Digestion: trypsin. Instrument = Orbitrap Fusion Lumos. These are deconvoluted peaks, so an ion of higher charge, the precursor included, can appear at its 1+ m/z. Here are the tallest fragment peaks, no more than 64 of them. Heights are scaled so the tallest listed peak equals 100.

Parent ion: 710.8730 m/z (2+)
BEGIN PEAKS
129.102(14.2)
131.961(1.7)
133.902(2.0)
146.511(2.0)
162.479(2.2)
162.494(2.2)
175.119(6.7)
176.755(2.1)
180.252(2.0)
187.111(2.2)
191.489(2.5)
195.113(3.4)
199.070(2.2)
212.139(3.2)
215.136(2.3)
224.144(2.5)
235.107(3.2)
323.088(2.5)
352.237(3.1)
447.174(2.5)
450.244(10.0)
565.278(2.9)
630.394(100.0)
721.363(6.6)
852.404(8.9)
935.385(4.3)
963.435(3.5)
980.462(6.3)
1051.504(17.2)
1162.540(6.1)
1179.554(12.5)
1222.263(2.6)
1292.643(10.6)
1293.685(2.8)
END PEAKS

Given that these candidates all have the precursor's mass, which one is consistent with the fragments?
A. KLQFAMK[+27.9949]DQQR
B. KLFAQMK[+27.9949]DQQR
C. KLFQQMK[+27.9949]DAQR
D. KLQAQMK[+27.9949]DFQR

Option D, KLQAQMK[+27.9949]DFQR. The counts of b and y ions that match are 4 for A, 3 for B, 3 for C and 9 for D.

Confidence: highly likely
Matched peaks: y1 = 175.12, y3 = 450.24, y4 = 565.28, y5 = 721.36, y6 = 852.40, y7 = 980.46, y8 = 1051.50, y9 = 1179.55, y10 = 1292.64, y7-NH3 = 963.44, y9-NH3 = 1162.54, b3-H2O = 352.24